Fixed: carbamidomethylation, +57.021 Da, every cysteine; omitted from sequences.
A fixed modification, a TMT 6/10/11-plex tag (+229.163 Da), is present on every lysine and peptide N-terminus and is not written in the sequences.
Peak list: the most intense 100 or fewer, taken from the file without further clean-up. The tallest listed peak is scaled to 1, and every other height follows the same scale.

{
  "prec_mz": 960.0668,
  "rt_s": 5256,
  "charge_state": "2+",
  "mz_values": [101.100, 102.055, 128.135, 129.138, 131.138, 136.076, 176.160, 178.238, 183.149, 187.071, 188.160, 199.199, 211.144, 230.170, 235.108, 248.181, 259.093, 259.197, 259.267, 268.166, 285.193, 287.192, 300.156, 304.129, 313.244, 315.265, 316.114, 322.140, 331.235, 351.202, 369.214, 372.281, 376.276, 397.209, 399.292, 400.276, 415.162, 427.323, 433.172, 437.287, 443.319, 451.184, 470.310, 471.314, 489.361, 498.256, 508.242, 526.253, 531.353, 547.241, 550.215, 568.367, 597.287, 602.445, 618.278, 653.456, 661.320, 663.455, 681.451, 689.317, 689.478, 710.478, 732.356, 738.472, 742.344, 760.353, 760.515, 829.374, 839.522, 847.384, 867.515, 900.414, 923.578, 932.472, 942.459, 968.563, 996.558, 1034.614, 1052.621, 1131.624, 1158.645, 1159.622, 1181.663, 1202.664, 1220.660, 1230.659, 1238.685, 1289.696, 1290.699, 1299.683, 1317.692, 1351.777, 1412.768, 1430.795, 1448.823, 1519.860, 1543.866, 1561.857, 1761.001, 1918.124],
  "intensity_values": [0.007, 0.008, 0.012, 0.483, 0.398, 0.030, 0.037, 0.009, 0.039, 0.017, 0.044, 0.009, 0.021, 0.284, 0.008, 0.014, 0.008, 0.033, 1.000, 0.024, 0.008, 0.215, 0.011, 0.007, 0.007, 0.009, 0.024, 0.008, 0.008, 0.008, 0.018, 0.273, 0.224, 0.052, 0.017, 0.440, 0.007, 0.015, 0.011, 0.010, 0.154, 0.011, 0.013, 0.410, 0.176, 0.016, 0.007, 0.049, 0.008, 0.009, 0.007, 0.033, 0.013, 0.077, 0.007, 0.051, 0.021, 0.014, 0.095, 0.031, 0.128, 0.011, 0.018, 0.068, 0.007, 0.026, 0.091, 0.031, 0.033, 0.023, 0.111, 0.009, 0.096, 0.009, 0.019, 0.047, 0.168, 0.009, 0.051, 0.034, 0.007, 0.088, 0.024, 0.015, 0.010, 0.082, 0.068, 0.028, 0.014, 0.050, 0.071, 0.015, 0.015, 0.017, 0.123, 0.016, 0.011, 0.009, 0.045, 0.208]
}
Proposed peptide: GLAPLGEEYASILK (0.99)
Modified residues: only the fixed ones
Elemental formula: C83[13C]8H149N17[15N]2O25
Precursor error: +0.5 ppm
Matched intensity: 74%
Backbone bonds with an ion: 13 of 13
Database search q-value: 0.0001
Protein: Oligopeptidase PepF (pepF, O31605)
Location: 395-408
Neutral mass: 1918.119 Da
Peak assignments:
102.06  imm(E)
128.14  reporter
129.14  reporter
131.14  reporter
136.08  imm(Y)
183.15  internal-PL-CO
187.07  internal-GE
211.14  internal-PL
230.17  cleaved tag
235.11  internal-YA
259.09  internal-EE
259.20  a1
268.17  internal-PLG
287.19  b1
300.16  internal-LGE
304.13  internal-YAS-H2O
316.11  internal-GEE
322.14  internal-YAS
372.28  a2
376.28  y1
397.21  internal-PLGE
400.28  b2
443.32  a3
451.18  internal-EYAS
471.31  b3
489.36  y2
526.25  internal-PLGEE
568.37  b4
602.45  y3
653.46  a5
681.45  b5
689.32  internal-PLGEEY
689.48  y4
710.48  a6
738.47  b6
760.52  y5
839.52  a7
867.52  b7
923.58  y6
968.56  a8
996.56  b8
1034.61  y7-H2O
1052.62  y7
1131.62  a9
1159.62  b9
1181.66  y8
1202.66  a10
1230.66  b10
1238.69  y9
1289.70  a11
1290.70  a11 isotope
1299.68  b11-H2O
1317.69  b11
1351.78  y10
1412.77  b12-H2O
1448.82  y11
1519.86  y12
1543.87  b13

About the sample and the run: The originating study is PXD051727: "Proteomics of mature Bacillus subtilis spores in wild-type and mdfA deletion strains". Origin (species): Bacillus subtilis PY79. Recorded for this sample: strain: PY79; material: mature spores; extract: high pH reversed-phase peptide fraction; fraction: 5. The digesting enzyme was trypsin. Data acquired on Orbitrap Fusion.